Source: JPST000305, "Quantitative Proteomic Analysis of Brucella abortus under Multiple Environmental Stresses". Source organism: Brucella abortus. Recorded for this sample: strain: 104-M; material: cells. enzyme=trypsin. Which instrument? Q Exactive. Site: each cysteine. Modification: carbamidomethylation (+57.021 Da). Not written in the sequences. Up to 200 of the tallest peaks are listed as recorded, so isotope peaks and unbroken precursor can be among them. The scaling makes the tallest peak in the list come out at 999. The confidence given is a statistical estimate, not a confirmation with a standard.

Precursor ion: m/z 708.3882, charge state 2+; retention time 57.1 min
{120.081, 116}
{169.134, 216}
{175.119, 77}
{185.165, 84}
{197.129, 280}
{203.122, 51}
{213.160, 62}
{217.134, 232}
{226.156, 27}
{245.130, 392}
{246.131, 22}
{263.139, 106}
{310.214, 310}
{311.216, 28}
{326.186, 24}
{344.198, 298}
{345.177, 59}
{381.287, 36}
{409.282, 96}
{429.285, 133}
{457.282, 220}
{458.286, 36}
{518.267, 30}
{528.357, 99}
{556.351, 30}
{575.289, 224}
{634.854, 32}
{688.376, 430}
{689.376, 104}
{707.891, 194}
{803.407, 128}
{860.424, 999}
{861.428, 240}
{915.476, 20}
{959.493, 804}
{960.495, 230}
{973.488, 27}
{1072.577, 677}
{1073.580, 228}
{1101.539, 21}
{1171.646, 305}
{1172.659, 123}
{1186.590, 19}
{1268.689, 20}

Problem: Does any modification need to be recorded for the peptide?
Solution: The answer is no.

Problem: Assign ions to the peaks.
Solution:
175.119 y1 +R
518.267 y5
575.289 y6 +G
688.376 y7 +I
803.407 y8 +D
860.424 y9 +G
959.493 y10 +V
1072.577 y11 +L
1171.646 y12 +V
1268.689 y13 +P
634.854 y13++
245.130 b2 +FP
344.198 b3 +V
457.282 b4 +L
556.351 b5 +V
326.186 b3-H2O
217.134 a2
429.285 a4
528.357 a5
169.134 PV-CO internal
185.165 VL-CO internal
197.129 PV internal
213.160 VL internal
310.214 PVL internal
409.282 PVLV internal
120.081 F immonium
246.131 b2 M+1
311.216 PVL internal M+1
458.286 b4 M+1
689.376 y7 M+1
861.428 y9 M+1
960.495 y10 M+1
1073.580 y11 M+1
1172.659 y12 M+1

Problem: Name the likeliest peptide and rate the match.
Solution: {"FPVLVGDIGGTNAR": 0.99}

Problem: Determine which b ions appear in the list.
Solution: b2, b3, b4 and b5.

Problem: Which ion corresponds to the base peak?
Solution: The annotation at m/z 860.424 is y9, which stands for the last 9 residues (GDIGGTNAR), charge 1+.

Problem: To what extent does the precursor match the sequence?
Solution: By calculation the m/z is 708.3857, which means an error of +3.5 ppm.

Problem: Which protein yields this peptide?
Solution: Glucokinase (glk, P0CB37), residues 13 to 26.